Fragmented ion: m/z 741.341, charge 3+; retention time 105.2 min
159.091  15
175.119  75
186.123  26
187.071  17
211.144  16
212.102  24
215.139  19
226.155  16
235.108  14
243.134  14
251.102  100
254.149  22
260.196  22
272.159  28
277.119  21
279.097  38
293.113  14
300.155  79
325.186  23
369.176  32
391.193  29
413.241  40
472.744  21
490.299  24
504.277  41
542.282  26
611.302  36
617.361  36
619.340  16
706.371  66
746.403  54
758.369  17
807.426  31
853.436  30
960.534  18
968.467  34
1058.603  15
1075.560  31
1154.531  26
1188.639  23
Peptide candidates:
#1 (+57.02)-IEIESFYEGEDFSETLTR: 0.75
Measured neutral mass: 2221.001 Da
Annotation: 175.119 is y1, 186.123 is y3-H2O++, 187.071 is internal EG, 215.139 is internal TL, 235.108 is internal SF, 243.134 is internal EI, 272.159 is a2, 293.113 is internal YE, 300.155 is b2, 413.241 is b3, 490.299 is y4, 542.282 is b4, 611.302 is b5-H2O, 619.340 is y5, 706.371 is y6, 758.369 is b6-H2O, 853.436 is y7, 968.467 is y8, 1154.531 is y10

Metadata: Sample source (organism): Homo sapiens. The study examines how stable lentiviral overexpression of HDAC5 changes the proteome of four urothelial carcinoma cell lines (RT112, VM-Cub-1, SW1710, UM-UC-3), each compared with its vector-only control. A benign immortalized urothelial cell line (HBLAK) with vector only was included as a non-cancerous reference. Sample conditions: strain: VM-CUB-1; material: cultured cells; genotype: empty vector control; health: urothelial carcinoma; medium: DMEM GlutaMAX with 10% fetal calf serum. The protease here was trypsin. Acquired on Q Exactive with HCD.